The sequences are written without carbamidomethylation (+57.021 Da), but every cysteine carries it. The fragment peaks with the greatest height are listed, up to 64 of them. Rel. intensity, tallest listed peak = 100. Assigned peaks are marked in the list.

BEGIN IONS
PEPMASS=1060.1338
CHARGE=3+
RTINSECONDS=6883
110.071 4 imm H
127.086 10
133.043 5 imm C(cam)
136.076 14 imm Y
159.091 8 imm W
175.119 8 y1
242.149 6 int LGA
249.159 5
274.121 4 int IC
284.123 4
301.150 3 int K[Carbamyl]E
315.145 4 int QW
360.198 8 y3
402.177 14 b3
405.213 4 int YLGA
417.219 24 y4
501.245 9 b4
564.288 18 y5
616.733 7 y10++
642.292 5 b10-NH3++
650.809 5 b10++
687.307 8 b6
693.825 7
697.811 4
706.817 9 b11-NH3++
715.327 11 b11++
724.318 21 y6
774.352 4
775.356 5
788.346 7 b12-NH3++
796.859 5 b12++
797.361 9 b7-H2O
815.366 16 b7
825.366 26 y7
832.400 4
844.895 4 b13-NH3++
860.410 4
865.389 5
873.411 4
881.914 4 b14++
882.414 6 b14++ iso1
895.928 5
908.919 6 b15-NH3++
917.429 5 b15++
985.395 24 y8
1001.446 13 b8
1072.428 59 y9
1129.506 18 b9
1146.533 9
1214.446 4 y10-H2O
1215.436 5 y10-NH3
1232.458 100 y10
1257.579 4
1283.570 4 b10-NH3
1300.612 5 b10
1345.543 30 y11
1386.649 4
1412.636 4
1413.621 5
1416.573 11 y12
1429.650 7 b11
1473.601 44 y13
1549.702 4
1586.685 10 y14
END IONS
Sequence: TYHVGEQWQK[Carbamyl]EYLGAICSCTCFGGQR
Estimated probability: 0.90
Mods: carbamylation on K10 | Molecular formula: C136H200N40O43S3 | Calculated monoisotopic mass: 3177.3855 Da | Backbone bonds with an ion: 21 of 25 | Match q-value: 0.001 | Precursor neutral mass: 3177.380 Da | Order not fixed by the main ion series: T1-H3, G5-E6, G24-Q25

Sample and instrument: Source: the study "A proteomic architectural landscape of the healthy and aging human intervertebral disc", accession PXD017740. Origin (species): Homo sapiens. Experimental condition: material: intervertebral disc; extract: 4M guanidine hydrochloride extract, tryptic peptides; fraction: high pH reversed-phase fraction 2. Proteins were proteolysed with trypsin. Precursors were fragmented using HCD; instrument: Orbitrap Fusion Lumos.